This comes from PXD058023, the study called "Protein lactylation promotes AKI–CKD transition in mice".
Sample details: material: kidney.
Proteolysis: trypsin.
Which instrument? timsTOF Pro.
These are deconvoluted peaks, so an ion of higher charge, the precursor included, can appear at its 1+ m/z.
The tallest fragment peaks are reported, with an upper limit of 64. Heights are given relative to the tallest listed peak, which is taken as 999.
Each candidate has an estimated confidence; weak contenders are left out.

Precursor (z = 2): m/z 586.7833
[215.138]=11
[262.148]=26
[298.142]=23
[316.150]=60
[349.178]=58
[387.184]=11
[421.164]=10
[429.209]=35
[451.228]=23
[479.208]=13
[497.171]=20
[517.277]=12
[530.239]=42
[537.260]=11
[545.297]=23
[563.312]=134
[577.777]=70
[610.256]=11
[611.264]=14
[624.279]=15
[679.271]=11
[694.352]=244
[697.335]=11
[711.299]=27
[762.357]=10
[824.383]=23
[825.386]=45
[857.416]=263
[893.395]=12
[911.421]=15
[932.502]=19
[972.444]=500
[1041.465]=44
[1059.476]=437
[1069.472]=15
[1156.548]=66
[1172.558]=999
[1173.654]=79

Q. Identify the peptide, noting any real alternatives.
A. ISDYMK[hydroxyisobutyryl]SSR
Estimated confidence: 90%

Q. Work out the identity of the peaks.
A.
  262.148 y2
  349.178 y3
  563.312 y4
  694.352 y5
  857.416 y6
  429.209 y6^2
  972.444 y7
  1059.476 y8
  530.239 y8^2
  316.150 b3
  479.208 b4
  610.256 b5
  824.383 b6
  911.421 b7
  545.297 y4-18
  1041.465 y8-18
  298.142 b3-18
  893.395 b7-18
  577.777 prec-18^2
  1172.558 prec
  497.171 int. SDYM

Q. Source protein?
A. Glutathione S-transferase Mu 2 (Gstm2, P15626), residues 194 to 202; the same sequence is also encoded elsewhere (other genes: 1).

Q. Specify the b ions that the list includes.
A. b3, b4, b5, b6 and b7.

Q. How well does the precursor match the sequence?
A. The calculated m/z comes out at 586.7844, for an error of -1.9 ppm.

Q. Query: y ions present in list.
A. y2, y3, y4, y5, y6, y7 and y8.